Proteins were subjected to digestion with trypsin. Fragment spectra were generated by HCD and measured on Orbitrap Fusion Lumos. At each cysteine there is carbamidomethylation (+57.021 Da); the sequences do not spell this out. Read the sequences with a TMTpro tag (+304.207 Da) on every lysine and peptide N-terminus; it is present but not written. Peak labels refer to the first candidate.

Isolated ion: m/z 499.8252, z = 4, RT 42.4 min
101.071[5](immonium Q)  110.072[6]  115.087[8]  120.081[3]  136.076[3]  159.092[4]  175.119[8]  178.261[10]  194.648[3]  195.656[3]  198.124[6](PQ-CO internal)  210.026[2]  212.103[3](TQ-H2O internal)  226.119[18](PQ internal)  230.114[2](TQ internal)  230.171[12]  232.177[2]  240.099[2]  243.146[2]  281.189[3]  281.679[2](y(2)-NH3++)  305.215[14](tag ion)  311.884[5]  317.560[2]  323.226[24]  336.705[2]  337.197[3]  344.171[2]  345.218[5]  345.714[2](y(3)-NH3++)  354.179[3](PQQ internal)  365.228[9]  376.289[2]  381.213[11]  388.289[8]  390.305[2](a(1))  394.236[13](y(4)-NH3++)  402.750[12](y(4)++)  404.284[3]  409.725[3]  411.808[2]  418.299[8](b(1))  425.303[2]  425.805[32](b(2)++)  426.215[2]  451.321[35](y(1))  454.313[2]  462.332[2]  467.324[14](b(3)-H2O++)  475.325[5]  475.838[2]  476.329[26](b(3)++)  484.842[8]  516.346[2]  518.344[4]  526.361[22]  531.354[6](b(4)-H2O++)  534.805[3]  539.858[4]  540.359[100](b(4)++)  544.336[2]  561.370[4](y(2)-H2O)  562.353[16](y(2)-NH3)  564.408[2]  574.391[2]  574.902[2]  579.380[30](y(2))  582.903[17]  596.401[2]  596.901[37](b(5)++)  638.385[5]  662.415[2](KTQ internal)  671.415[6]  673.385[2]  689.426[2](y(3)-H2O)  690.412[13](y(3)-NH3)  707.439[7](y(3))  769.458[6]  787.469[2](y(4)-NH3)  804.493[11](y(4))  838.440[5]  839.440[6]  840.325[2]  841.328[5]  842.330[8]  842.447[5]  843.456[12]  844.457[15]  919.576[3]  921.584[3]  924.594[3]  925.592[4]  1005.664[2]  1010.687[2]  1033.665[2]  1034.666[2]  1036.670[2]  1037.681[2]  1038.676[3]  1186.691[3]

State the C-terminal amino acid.
Lysine, written K.

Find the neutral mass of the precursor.
Computed: 1995.272 Da. Method: (m/z − 1.00728) × 4.

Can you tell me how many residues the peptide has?
Its length is 9 residues.

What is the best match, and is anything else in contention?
{"LKTQLPQQK": "very strong, 99%"}